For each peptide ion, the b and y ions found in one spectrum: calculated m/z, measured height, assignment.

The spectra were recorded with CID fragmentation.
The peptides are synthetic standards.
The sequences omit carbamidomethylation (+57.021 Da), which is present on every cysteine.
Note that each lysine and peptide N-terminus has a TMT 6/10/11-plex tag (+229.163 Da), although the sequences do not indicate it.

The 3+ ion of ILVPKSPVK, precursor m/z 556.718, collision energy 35
```text
pk 188.642 30 y1 2+
pk 343.254 410 b1
pk 376.276 330 y1
pk 456.338 1000 b2
pk 475.344 50 y2
pk 505.362 420 b5 2+
pk 508.847 70 y5 2+
pk 548.878 420 b6 2+
pk 572.397 440 y3
pk 597.405 30 b7 2+
pk 606.908 540 y7 2+
pk 646.939 220 b8 2+
pk 659.429 310 y4
pk 663.450 930 y8 2+
pk 1016.687 10 y5
pk 1096.749 20 b6
pk 1113.740 100 y6
```

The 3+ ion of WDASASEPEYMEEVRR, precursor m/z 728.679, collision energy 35
```text
pk 215.648 35 y3 2+
pk 280.169 35 y4 2+
pk 331.220 12 y2
pk 344.690 71 y5 2+
pk 410.211 24 y6 2+
pk 416.250 318 b1
pk 430.288 71 y3
pk 491.742 365 y7 2+
pk 531.276 376 b2
pk 556.264 388 y8 2+
pk 559.331 82 y4
pk 602.314 129 b3
pk 604.790 1000 y9 2+
pk 669.311 94 y10 2+
pk 688.374 94 y5
pk 689.346 188 b4
pk 712.827 412 y11 2+
pk 760.383 212 b5
pk 791.862 59 y13 2+
pk 819.414 129 y6
pk 827.380 953 y14 2+
pk 847.415 188 b6
pk 884.894 294 y15 2+
pk 976.457 659 b7
pk 982.477 94 y7
pk 1005.459 553 b15 2+
pk 1202.553 106 b9
pk 1208.573 59 y9
pk 1365.616 24 b10
pk 1496.656 12 b11
pk 1625.699 12 b12
pk 1754.742 12 b13
```

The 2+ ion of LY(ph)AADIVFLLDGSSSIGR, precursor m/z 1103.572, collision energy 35
```text
pk 343.254 70 b1
pk 345.224 20 y3
pk 432.257 20 y4
pk 519.289 40 y5
pk 576.306 20 y11 2+
pk 586.284 90 b2
pk 606.321 30 y6
pk 625.841 20 y12 2+
pk 657.321 100 b3
pk 663.342 1000 y7
pk 728.358 120 b4
pk 739.896 10 y14 2+
pk 778.369 180 y8
pk 810.933 20 y16 2+
pk 843.385 900 b5
pk 891.453 270 y9
pk 932.448 20 y17 2+
pk 956.469 370 b6
pk 1004.537 270 y10
pk 1055.538 990 b7
pk 1151.605 480 y11
pk 1202.606 300 b8
pk 1250.674 230 y12
pk 1315.690 210 b9
pk 1363.758 500 y13
pk 1428.774 210 b10
pk 1478.785 120 y14
pk 1543.801 630 b11
pk 1549.822 70 y15
pk 1600.823 20 b12
pk 1620.859 50 y16
pk 1687.855 10 b13
pk 1863.889 50 y17
```

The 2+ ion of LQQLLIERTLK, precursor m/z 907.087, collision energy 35
```text
pk 343.254 211 b1
pk 376.276 667 y1
pk 471.313 333 b2
pk 489.360 211 y2
pk 551.363 18 y7 2+
pk 590.407 351 y3
pk 599.371 526 b3
pk 612.387 105 b8 2+
pk 662.911 123 b9 2+
pk 671.935 123 y9 2+
pk 712.456 597 b4
pk 719.453 404 b10 2+
pk 735.964 579 y10 2+
pk 746.509 877 y4
pk 825.540 719 b5
pk 875.551 1000 y5
pk 938.624 404 b6
pk 988.635 333 y6
pk 1067.666 579 b7
pk 1101.719 544 y7
pk 1214.803 316 y8
pk 1223.767 175 b8
pk 1324.815 88 b9
pk 1342.862 438 y9
pk 1437.899 509 b10
pk 1470.921 404 y10
```

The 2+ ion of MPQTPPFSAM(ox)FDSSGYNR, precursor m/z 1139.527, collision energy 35
```text
pk 361.211 280 b1
pk 452.225 10 y3
pk 458.263 30 b2
pk 509.247 40 y4
pk 586.322 210 b3
pk 596.279 50 y5
pk 683.311 1000 y6
pk 687.370 560 b4
pk 699.293 10 y12 2+
pk 747.820 40 y13 2+
pk 784.422 20 b5
pk 796.346 280 y14 2+
pk 798.338 80 y7
pk 846.870 40 y15 2+
pk 910.899 30 y16 2+
pk 945.406 70 y8
pk 959.425 370 y17 2+
pk 1028.544 170 b7
pk 1092.442 60 y9
pk 1115.576 60 b8
pk 1163.479 40 y10
pk 1186.613 140 b9
pk 1250.511 70 y11
pk 1333.648 50 b10
pk 1397.579 20 y12
pk 1480.717 20 b11
pk 1494.632 70 y13
pk 1591.685 570 y14
pk 1595.744 300 b12
pk 1682.776 10 b13
pk 1692.732 80 y15
pk 1769.808 10 b14
pk 1917.844 370 y17
```

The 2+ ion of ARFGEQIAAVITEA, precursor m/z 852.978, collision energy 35
```text
pk 301.207 10 b1
pk 320.145 20 y3
pk 433.229 10 y4
pk 457.308 10 b2
pk 516.295 50 b7 2+
pk 551.814 140 b8 2+
pk 587.333 690 b9 2+
pk 604.377 10 b3
pk 636.867 1000 b10 2+
pk 661.398 20 b4
pk 674.372 30 y7
pk 693.409 450 b11 2+
pk 702.878 70 y13 2+
pk 743.933 320 b12 2+
pk 787.456 20 y8
pk 790.441 140 b5
pk 808.454 520 b13 2+
pk 918.500 30 b6
pk 1031.583 70 b7
pk 1102.621 70 b8
pk 1173.658 110 b9
pk 1272.726 170 b10
pk 1385.810 90 b11
```

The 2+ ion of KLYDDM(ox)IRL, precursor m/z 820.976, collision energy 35
```text
pk 548.323 375 y4
pk 663.349 500 y5
pk 755.429 250 b8 2+
pk 978.602 1000 b4
pk 1093.629 875 b5
```

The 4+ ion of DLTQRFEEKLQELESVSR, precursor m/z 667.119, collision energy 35
```text
pk 345.197 70 b1
pk 422.248 60 b5 2+
pk 448.251 100 y4
pk 458.281 30 b2
pk 495.782 10 b6 2+
pk 535.972 40 b9 3+
pk 559.329 40 b3
pk 560.303 100 b7 2+
pk 573.666 50 b10 3+
pk 577.294 50 y5
pk 616.352 60 b11 3+
pk 624.825 40 b8 2+
pk 659.367 30 b12 3+
pk 687.387 30 b4
pk 690.378 80 y6
pk 697.061 50 b13 3+
pk 703.050 10 y15 3+
pk 709.414 70 y10 2+
pk 736.732 20 y16 3+
pk 740.076 90 b14 3+
pk 769.086 270 b15 3+
pk 773.936 220 y11 2+
pk 802.109 80 b16 3+
pk 803.454 20 b9 2+
pk 819.421 50 y7
pk 831.120 240 b17 3+
pk 838.457 1000 y12 2+
pk 911.991 80 y13 2+
pk 947.479 30 y8
pk 988.546 10 b12 2+
pk 1060.563 20 y9
```